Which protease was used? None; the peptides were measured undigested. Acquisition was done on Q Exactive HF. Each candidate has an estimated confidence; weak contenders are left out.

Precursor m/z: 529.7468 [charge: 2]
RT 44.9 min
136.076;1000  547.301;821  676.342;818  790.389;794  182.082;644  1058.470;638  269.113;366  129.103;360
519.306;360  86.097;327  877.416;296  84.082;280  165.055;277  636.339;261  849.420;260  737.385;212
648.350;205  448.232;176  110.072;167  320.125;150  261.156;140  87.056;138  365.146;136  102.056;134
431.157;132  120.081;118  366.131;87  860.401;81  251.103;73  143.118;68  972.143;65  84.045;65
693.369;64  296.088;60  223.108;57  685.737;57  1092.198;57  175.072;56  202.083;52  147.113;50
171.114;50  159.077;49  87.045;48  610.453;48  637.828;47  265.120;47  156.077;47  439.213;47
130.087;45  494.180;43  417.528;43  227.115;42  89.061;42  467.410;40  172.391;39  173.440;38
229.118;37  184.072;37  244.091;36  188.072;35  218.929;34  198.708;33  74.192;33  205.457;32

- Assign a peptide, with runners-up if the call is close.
  SRGFVENSY - 99%

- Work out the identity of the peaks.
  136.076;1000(imm. Y)  547.301;821(b5)  676.342;818(b6)  790.389;794(b7)  182.082;644(y1)  1058.470;638(?)  269.113;366(y2)  129.103;360(?)
519.306;360(a5)  86.097;327(?)  877.416;296(b8)  84.082;280(?)  165.055;277(?)  636.339;261(?)  849.420;260(a8)  737.385;212(?)
648.350;205(a6)  448.232;176(b4)  110.072;167(?)  320.125;150(?)  261.156;140(?)  87.056;138(imm. N)  365.146;136(y3-H2O)  102.056;134(imm. E)
431.157;132(?)  120.081;118(imm. F)  366.131;87(y3-NH3)  860.401;81(?)  251.103;73(y2-H2O)  143.118;68(?)  972.143;65(?)  84.045;65(imm. E-H2O)
693.369;64(?)  296.088;60(?)  223.108;57(?)  685.737;57(?)  1092.198;57(?)  175.072;56(?)  202.083;52(internal-NS)  147.113;50(?)
171.114;50(?)  159.077;49(?)  87.045;48(?)  610.453;48(?)  637.828;47(?)  265.120;47(?)  156.077;47(?)  439.213;47(b8²⁺)
130.087;45(?)  494.180;43(?)  417.528;43(?)  227.115;42(b2-NH3)  89.061;42(?)  467.410;40(?)  172.391;39(?)  173.440;38(?)
229.118;37(internal-VE)  184.072;37(internal-NS-H2O)  244.091;36(internal-EN)  188.072;35(?)  218.929;34(?)  198.708;33(?)  74.192;33(?)  205.457;32(?)

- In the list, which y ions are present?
  y1 and y2.